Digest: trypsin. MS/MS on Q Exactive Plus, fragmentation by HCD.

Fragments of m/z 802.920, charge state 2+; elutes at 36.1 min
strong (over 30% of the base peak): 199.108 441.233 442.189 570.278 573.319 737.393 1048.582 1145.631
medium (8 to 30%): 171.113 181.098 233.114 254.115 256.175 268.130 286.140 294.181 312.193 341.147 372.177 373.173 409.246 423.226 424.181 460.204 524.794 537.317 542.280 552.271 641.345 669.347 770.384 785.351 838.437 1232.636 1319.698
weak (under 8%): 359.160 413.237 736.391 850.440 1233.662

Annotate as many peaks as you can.
y2 at 256.18, y7 at 737.39, y8 at 838.44, y10 at 1048.58, y10++ at 524.79, y11 at 1145.63, y11++ at 573.32, y13 at 1319.70, b2 at 199.11, b3 at 286.14, b4 at 373.17, b5 at 460.20, b2-H2O at 181.10, b3-H2O at 268.13, b5-H2O at 442.19, b9-H2O at 850.44, a2 at 171.11, internal-PIT-H2O at 294.18, internal-PIT at 312.19, internal-PSSS at 359.16, internal-PPIT at 409.25

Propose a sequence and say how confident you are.
1. TPSSSPPITPPASETK[Label:13C(6)15N(2)] (confidence 0.99)

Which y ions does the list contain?
y2, y7, y8, y10, y11 and y13.

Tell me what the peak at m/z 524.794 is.
The m/z 524.794 peak is y10++, meaning the last 10 residues (PITPPASETK), charge 2+.

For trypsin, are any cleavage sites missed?
There are none.

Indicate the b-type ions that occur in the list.
b2, b3, b4 and b5.